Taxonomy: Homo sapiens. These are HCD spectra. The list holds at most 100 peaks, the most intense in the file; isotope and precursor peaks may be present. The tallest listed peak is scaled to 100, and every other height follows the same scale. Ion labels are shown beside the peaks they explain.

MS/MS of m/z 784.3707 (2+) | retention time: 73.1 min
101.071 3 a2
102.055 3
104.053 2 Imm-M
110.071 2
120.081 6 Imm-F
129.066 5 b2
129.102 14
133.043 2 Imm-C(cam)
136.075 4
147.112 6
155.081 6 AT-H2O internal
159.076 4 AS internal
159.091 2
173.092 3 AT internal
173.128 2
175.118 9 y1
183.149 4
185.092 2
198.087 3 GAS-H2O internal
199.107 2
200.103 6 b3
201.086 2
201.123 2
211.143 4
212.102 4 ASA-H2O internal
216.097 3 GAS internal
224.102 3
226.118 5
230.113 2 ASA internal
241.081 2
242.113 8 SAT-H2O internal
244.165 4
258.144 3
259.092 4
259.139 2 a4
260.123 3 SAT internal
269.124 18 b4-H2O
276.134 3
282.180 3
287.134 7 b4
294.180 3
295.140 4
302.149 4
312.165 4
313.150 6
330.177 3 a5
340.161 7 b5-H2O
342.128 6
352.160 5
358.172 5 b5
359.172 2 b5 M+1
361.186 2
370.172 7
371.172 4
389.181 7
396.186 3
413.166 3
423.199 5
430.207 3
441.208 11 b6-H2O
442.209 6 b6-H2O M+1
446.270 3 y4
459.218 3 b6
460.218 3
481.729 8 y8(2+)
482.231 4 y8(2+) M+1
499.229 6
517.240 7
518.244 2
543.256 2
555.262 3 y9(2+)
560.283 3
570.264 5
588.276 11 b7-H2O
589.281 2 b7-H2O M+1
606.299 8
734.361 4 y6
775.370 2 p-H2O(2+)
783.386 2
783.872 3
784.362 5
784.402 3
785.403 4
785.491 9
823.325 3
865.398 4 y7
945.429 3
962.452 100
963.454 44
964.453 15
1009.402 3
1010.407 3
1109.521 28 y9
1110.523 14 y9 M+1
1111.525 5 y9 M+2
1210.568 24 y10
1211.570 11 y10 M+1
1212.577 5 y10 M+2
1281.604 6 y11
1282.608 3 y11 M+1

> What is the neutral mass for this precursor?
Applying (m/z − 1.00728) × 2 yields 1566.727 Da.

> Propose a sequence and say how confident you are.
#1 AGASATFPMQC[+57.0215]SALR | 99%

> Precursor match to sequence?
Referenced to the computed m/z of 784.3714, the error is -0.9 ppm.